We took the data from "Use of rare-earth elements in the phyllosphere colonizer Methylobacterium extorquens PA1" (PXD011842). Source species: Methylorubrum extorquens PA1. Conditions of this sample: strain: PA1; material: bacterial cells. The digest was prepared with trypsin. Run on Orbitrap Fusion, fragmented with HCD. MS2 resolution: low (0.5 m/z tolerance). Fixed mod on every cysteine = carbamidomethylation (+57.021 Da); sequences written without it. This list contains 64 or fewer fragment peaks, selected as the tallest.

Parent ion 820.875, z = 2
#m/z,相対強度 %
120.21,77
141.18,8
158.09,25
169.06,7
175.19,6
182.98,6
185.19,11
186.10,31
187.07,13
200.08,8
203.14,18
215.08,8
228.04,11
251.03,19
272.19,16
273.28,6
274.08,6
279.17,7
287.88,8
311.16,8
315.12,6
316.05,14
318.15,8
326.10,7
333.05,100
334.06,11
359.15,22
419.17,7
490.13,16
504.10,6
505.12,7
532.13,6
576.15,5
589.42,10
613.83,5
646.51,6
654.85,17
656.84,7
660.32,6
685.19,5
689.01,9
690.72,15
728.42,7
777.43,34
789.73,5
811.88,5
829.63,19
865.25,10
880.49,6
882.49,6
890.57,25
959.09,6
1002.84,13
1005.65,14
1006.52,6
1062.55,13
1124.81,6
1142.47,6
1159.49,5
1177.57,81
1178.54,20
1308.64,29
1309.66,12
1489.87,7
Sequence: unknown